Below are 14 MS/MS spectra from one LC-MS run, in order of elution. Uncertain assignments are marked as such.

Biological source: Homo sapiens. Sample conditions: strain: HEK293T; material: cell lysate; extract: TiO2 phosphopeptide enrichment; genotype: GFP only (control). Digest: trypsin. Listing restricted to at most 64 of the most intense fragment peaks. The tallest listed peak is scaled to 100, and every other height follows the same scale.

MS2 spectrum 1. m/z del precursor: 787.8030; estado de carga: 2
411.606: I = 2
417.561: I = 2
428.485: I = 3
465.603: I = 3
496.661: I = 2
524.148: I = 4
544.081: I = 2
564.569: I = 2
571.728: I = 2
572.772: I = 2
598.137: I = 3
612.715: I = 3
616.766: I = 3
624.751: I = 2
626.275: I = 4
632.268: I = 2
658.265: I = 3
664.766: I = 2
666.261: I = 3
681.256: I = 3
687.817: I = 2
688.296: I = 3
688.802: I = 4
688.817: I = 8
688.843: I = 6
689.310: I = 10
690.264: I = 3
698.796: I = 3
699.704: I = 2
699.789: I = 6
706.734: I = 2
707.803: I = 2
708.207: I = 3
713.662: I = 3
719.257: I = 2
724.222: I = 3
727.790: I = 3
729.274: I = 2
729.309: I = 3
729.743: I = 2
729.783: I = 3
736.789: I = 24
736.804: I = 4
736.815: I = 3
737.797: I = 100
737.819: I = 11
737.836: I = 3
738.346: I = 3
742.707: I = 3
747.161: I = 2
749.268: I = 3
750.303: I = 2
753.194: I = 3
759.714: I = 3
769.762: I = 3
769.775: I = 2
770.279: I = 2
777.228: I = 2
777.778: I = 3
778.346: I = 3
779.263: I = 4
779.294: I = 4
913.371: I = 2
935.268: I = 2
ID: S[Phospho]HSSSASSAESQDSK 20%; SHSSS[Phospho]ASSAESQDSK 10%; SHSSSAS[Phospho]SAESQDSK 10%; SHSS[Phospho]SASSAESQDSK 5%
The peaks do not settle the modification site.
Peak assignments for the leading candidate:
mz,ion
724.222,b7+
779.294,precursor-NH3++
913.371,b10-H3PO4+

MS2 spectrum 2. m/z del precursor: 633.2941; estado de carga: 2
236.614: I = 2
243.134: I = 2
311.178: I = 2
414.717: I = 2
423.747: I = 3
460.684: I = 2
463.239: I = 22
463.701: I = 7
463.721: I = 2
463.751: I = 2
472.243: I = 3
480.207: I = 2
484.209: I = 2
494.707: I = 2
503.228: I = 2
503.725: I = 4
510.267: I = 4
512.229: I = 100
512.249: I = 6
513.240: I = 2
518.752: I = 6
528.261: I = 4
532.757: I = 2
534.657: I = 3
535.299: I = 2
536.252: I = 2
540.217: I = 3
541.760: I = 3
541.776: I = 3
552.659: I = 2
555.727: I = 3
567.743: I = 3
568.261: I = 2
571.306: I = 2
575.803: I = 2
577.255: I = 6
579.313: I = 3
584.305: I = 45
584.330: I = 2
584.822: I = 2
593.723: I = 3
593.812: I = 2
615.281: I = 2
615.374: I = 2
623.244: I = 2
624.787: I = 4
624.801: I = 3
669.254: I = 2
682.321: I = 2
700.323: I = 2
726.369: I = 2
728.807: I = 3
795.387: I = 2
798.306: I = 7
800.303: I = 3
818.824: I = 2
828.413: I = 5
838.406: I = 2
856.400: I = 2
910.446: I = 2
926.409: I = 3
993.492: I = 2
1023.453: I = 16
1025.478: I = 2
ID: LEPKEES[Phospho]PTR 80%; LEPKEESPT[Phospho]R 15%
The peaks do not settle the modification site.
Peak assignments for the leading candidate:
mz,ion
243.134,b2+
414.717,y7-H3PO4++
463.239,y8-H3PO4++
463.701,y7++
503.228,y8-H2O++
503.725,y8-NH3++
512.229,y8++
540.217,y4+
567.743,y9-H2O++
579.313,b5-H2O+
584.305,precursor-H3PO4++
624.787,precursor-NH3++
669.254,y5+
700.323,y6-H3PO4+
726.369,b6+
795.387,b7-H3PO4+
798.306,y6+
828.413,y7-H3PO4+
926.409,y7+
993.492,b9-H3PO4+
1023.453,y8+

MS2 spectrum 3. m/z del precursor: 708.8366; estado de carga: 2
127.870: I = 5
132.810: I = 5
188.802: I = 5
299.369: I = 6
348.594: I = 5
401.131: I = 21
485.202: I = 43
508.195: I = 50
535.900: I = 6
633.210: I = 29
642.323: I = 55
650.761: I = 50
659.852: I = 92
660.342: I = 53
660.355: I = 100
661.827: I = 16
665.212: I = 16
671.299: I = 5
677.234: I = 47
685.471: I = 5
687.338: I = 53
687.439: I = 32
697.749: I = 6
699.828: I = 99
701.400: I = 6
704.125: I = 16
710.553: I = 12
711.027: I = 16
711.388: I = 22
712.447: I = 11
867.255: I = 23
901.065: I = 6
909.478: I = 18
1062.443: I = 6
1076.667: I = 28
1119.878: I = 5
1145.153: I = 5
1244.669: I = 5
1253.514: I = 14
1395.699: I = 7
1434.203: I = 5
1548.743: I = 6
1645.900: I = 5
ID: RSPS[Phospho]PTPTPGPSR 35%; RS[Phospho]PSPTPTPGPSR 25%
The peaks do not settle the modification site.
Peak assignments for the leading candidate:
mz,ion
508.195,b4+
659.852,precursor-H3PO4++
660.355,precursor-H3PO4++ 13C
699.828,precursor-H2O++
711.388,y7+
909.478,y9+

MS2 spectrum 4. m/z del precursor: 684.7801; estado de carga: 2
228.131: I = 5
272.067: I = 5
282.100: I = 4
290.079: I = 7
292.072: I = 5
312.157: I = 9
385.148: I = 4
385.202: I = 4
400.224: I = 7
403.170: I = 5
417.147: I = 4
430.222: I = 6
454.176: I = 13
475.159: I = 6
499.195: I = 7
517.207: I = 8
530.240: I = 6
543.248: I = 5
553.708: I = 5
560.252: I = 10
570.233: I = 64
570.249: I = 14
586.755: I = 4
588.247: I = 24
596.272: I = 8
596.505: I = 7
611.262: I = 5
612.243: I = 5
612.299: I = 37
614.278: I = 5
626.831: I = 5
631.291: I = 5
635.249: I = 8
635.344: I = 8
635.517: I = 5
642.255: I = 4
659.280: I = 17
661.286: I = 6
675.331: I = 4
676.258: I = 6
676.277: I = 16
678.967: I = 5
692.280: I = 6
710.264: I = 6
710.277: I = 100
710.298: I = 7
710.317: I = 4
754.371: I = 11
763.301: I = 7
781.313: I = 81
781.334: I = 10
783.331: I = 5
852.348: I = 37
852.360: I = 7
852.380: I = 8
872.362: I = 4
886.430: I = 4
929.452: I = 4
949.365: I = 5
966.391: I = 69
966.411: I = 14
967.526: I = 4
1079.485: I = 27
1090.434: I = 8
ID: EC[Carbamidomethyl]INAAPDS[Phospho]PSK 70%; EC[Carbamidomethyl]INAAPDSPS[Phospho]K 30%
The peaks do not settle the modification site.
Peak assignments for the leading candidate:
mz,ion
272.067,b2-H2O+
290.079,b2+
385.148,b3-H2O+
400.224,y4-H3PO4+
403.170,b3+
499.195,b4-H2O+
517.207,b4+
560.252,a5+
570.233,b5-H2O+
588.247,b5+
611.262,y11-H2O++
612.299,y6-H3PO4+
631.291,a6+
642.255,b6-NH3+
659.280,b6+
676.258,precursor-NH3++
710.277,y6+
754.371,y8-H3PO4+
763.301,y7-H2O+
781.313,y7+
852.348,y8+
949.365,y9-NH3+
966.391,y9+
1079.485,y10+

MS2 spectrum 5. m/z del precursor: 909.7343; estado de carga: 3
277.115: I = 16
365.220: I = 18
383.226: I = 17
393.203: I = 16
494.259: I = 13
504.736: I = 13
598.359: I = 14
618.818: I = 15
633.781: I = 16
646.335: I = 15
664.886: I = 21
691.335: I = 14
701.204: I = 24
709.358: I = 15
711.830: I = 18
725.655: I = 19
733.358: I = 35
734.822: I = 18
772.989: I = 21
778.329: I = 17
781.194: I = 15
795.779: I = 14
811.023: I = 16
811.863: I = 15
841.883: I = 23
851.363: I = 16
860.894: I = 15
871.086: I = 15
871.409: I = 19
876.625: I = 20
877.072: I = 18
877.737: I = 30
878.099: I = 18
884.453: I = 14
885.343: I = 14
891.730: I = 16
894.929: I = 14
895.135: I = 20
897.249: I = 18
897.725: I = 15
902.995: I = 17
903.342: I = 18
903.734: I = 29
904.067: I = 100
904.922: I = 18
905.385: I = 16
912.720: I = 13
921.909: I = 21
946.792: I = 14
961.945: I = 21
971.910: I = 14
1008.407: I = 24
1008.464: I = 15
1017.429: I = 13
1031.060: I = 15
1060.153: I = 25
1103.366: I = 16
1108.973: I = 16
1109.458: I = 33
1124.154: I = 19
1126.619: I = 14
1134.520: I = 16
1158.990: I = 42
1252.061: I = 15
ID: EPAITSQNS[Phospho]PEAREESTSSGNVSNR 70%; EPAITS[Phospho]QNSPEAREESTSSGNVSNR 10%
The peaks do not settle the modification site.
Peak assignments for the leading candidate:
mz,ion
383.226,int(PAIT)
494.259,b5-H2O+
504.736,y10++
633.781,y12++
646.335,y6+
709.358,b7-H2O+
711.830,y13++
733.358,y7+
811.863,y15++
851.363,b15-H2O++
877.072,precursor-H3PO4+++
903.734,precursor-H2O+++
904.067,precursor-NH3+++
1008.407,b9+
1008.464,y10+
1158.990,y21++

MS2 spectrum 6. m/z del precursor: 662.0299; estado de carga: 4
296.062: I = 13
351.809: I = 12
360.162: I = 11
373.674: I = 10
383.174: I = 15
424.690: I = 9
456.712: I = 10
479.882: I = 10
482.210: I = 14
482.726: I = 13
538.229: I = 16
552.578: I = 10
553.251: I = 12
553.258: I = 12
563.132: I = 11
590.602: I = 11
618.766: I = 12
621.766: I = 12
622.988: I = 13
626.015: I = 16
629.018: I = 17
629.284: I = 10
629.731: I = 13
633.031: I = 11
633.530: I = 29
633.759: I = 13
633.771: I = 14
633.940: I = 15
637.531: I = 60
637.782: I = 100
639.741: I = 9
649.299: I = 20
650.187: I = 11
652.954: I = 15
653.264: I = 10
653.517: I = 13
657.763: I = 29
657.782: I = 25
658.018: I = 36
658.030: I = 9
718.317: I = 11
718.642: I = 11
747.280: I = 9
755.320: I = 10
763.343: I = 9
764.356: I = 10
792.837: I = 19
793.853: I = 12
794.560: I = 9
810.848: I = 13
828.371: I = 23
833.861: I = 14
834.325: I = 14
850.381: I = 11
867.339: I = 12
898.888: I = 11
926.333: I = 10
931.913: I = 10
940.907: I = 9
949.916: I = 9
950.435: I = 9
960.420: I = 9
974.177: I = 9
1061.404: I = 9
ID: GS[Phospho]HISQGNEAEEREEPWDHTEK 45%; GSHIS[Phospho]QGNEAEEREEPWDHTEK 45%
The peaks do not settle the modification site.
Peak assignments for the leading candidate:
mz,ion
456.712,y7++
482.210,b10-H3PO4++
552.578,y13+++
629.284,y5+
637.531,precursor-H3PO4++++
637.782,precursor-H3PO4++++ 13C
649.299,b7-H3PO4+
657.763,precursor-NH3++++
658.018,precursor-NH3++++ 13C
747.280,b7+
763.343,b8-H3PO4+
792.837,y12++
828.371,y13++
867.339,b15++
940.907,y15-H2O++
949.916,y15++
1061.404,b10+

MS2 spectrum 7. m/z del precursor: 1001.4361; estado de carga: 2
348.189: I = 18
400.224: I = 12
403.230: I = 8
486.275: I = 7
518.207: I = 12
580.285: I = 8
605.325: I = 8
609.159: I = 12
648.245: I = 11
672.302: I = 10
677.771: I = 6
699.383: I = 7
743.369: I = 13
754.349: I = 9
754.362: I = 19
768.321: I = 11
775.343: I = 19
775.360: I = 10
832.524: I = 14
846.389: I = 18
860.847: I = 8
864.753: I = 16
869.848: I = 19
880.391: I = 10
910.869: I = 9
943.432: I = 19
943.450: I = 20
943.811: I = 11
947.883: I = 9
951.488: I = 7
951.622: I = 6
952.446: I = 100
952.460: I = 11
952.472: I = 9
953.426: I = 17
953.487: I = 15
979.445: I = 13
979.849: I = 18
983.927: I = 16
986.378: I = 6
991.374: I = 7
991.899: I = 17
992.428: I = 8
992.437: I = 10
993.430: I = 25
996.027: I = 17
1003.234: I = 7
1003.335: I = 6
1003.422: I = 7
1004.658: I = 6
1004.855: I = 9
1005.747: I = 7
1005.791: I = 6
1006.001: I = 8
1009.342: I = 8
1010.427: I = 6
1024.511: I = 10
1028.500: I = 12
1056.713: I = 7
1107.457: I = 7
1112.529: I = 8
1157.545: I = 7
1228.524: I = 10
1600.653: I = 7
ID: TDDVSEKTS[Phospho]LADQEEVR 75%; TDDVSEKT[Phospho]SLADQEEVR 15%
The peaks do not settle the modification site.
Peak assignments for the leading candidate:
mz,ion
403.230,y3+
518.207,b5+
775.343,b7+
775.360,y6+
846.389,y7+
952.446,precursor-H3PO4++
992.428,precursor-H2O++
1028.500,y9-H3PO4+

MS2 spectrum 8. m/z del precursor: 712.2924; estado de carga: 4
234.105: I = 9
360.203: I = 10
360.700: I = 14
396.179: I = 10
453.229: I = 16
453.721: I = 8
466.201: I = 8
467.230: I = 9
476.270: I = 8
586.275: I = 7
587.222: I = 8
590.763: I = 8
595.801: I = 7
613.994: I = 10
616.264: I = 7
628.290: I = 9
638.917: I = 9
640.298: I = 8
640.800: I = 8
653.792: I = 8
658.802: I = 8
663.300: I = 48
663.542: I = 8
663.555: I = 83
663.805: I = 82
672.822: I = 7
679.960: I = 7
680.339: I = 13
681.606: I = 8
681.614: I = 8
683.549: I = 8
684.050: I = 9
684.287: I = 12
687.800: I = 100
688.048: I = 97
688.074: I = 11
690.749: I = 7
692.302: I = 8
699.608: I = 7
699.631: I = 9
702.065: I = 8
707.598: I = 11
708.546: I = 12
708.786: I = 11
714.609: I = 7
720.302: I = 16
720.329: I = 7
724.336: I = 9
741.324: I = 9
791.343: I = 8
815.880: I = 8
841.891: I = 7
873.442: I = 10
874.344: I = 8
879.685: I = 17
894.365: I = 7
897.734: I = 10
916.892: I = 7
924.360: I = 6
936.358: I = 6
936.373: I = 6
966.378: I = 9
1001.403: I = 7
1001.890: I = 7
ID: RLPQDHADSC[Carbamidomethyl]VVS[Phospho]S[Phospho]DDEELSRDR 25%; RLPQDHADSC[Carbamidomethyl]VVS[Phospho]SDDEELS[Phospho]RDR 15%; RLPQDHADSC[Carbamidomethyl]VVSS[Phospho]DDEELS[Phospho]RDR 15%
The peaks do not settle the modification site.
Peak assignments for the leading candidate:
mz,ion
467.230,b8++
590.763,b10++
640.298,b11++
640.800,b11++ 13C
687.800,precursor-H3PO4++++
688.048,precursor-H3PO4++++ 13C
724.336,b13-H3PO4++
1001.403,y17-H3PO4++

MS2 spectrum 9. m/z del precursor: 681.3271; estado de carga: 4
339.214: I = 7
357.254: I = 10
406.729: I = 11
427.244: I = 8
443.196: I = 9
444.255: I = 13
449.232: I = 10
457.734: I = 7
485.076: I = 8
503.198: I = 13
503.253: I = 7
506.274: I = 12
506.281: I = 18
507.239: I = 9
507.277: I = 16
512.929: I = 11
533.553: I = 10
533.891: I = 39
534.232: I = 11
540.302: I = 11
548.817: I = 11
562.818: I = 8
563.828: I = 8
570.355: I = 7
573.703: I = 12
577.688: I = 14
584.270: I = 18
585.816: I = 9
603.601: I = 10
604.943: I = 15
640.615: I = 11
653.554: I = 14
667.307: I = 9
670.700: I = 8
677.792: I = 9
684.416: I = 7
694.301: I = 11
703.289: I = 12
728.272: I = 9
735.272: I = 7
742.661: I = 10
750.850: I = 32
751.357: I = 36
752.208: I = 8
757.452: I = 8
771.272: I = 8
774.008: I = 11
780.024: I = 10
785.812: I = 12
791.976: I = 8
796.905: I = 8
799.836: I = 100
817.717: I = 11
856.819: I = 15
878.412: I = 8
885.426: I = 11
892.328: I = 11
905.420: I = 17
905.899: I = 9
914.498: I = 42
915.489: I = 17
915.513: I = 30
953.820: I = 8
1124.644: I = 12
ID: HANSGVATDFM[Oxidation]HWQIPLS[Phospho]RRFR 25%; HANS[Phospho]GVATDFM[Oxidation]HWQIPLSRRFR 15%; HANSGVAT[Phospho]DFM[Oxidation]HWQIPLSRRFR 5%
The peaks do not settle the modification site.
Peak assignments for the leading candidate:
mz,ion
449.232,y6-NH3++
457.734,y6++
506.274,y7++
533.553,b14+++
562.818,y8++
603.601,b16+++
799.836,b14++

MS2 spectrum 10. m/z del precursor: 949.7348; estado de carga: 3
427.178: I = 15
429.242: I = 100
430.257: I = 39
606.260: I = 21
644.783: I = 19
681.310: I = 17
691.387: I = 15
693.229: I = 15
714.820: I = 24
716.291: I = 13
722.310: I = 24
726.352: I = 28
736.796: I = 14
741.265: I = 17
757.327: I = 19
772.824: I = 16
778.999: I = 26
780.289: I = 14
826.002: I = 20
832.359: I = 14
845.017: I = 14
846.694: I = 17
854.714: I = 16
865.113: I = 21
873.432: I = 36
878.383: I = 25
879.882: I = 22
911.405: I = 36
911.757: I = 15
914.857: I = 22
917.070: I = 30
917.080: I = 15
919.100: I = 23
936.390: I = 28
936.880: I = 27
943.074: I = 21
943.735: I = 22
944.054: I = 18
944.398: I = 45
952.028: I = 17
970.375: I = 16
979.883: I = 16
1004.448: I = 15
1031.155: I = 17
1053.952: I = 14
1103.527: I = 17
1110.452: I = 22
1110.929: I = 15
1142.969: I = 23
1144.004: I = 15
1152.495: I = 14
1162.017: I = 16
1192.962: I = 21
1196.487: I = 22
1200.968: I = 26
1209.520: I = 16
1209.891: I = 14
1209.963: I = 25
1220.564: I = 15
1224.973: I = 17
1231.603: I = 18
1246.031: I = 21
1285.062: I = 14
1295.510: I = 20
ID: FLADEDREPGSSAS[Phospho]SDTEEDSLPANK 30%; FLADEDREPGSSASS[Phospho]DTEEDSLPANK 30%; FLADEDREPGSS[Phospho]ASSDTEEDSLPANK 15%; FLADEDREPGS[Phospho]SASSDTEEDSLPANK 10%
The peaks do not settle the modification site.
Peak assignments for the leading candidate:
mz,ion
429.242,y4+
644.783,y12-NH3++
736.796,y13++
873.432,y8+
914.857,b17-NH3++
917.070,precursor-H3PO4+++
936.390,y18++
943.735,precursor-H2O+++
944.054,precursor-NH3+++
1103.527,y10+
1200.968,y22++
1209.520,b23-H3PO4++
1209.963,b22++

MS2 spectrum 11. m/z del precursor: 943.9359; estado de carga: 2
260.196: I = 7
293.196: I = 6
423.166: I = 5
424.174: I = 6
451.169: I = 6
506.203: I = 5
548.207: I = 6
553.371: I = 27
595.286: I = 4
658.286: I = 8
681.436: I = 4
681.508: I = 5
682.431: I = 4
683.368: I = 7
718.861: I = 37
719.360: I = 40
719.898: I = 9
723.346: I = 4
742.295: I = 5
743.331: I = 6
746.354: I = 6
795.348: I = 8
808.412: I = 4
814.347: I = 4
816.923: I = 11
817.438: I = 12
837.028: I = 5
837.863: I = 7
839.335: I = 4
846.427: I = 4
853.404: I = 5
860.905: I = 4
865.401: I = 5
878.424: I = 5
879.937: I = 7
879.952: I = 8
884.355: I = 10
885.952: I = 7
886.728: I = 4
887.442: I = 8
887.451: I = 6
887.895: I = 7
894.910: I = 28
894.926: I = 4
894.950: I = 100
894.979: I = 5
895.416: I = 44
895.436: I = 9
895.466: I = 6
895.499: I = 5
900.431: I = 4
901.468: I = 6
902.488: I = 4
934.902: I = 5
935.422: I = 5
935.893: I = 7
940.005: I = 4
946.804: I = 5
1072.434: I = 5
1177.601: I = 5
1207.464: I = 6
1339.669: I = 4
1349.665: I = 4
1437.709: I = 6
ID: SS[Phospho]PVPYQDHDQPPVLK 50%; S[Phospho]SPVPYQDHDQPPVLK 45%
The peaks do not settle the modification site.
Peak assignments for the leading candidate:
mz,ion
260.196,y2+
548.207,b5+
553.371,y5+
681.436,y6+
718.861,y12++
719.360,y12++ 13C
808.412,y14-NH3++
814.347,b14++
816.923,y14++
839.335,b7+
894.950,precursor-H3PO4++
900.431,y15++
935.422,precursor-NH3++
1339.669,y11+

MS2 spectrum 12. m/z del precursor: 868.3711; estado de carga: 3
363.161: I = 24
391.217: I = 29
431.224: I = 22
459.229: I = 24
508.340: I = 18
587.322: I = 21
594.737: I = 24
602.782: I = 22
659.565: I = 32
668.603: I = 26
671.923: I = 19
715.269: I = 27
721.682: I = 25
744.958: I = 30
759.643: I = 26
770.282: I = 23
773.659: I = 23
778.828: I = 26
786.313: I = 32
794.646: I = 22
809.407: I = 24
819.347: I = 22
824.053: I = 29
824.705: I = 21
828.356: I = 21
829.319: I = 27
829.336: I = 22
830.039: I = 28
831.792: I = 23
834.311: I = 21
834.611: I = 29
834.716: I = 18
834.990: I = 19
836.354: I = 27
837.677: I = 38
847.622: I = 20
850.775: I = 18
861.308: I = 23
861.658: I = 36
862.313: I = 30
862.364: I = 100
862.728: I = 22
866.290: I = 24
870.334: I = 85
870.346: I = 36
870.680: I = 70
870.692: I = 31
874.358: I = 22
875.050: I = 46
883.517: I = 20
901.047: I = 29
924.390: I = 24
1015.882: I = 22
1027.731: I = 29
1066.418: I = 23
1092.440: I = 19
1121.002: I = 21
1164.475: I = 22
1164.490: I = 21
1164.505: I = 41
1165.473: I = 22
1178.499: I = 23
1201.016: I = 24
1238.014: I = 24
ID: QFSIQAEDERESTDDES[Phospho]NPLGR 40%; QFSIQAEDERES[Phospho]TDDESNPLGR 10%; QFSIQAEDEREST[Phospho]DDESNPLGR 5%
The peaks do not settle the modification site.
Peak assignments for the leading candidate:
mz,ion
363.161,b3+
459.229,b4-NH3+
602.782,b10++
862.364,precursor-H2O+++
1015.882,b17-NH3++
1164.490,y20++
1165.473,y10-H2O+
1238.014,y21++

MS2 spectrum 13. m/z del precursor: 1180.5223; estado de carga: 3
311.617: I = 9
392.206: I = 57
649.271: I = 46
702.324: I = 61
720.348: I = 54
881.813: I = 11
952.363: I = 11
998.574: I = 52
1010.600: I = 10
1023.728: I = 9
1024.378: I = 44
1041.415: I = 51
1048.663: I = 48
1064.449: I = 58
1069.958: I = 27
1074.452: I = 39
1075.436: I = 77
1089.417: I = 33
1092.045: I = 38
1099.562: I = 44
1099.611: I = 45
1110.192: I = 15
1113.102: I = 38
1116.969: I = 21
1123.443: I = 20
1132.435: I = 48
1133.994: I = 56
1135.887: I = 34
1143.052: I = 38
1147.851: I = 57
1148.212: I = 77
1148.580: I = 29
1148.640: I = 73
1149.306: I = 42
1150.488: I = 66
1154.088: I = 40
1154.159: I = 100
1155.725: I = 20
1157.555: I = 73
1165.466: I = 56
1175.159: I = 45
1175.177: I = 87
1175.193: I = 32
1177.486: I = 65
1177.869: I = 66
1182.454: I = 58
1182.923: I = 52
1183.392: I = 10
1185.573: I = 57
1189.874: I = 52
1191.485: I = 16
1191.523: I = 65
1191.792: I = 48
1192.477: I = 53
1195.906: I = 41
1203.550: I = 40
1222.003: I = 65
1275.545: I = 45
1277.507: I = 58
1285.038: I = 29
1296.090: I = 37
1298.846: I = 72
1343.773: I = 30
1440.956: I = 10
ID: unidentified

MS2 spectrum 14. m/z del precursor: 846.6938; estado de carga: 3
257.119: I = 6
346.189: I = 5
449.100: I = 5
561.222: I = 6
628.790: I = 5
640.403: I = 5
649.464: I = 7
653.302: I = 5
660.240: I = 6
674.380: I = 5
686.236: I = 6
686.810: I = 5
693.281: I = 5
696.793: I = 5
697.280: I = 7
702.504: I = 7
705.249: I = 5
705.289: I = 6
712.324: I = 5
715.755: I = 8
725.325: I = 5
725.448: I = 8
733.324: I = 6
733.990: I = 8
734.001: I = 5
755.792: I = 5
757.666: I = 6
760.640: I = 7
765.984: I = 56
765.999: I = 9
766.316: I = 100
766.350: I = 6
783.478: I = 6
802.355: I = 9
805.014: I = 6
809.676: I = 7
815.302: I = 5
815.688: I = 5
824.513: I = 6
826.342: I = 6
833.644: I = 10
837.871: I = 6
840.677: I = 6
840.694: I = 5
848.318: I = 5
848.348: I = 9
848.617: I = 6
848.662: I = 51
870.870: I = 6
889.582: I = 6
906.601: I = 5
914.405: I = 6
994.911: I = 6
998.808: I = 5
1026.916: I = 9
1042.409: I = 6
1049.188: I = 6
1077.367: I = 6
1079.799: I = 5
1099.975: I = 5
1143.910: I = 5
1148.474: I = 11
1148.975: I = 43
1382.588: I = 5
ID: EIPFNEDPNPNTHSS[Phospho]GPST[Phospho]PLK 10%; EIPFNEDPNPNTHS[Phospho]S[Phospho]GPSTPLK 10%; EIPFNEDPNPNTHS[Phospho]SGPST[Phospho]PLK 10%; EIPFNEDPNPNTHSS[Phospho]GPS[Phospho]TPLK 10%
The peaks do not settle the modification site.
Peak assignments for the leading candidate:
mz,ion
693.281,y12++
712.324,b6-H2O+
765.984,y20+++
766.316,y20+++ 13C
840.694,precursor-H2O+++
1042.409,b19-H3PO4++
1148.474,y20++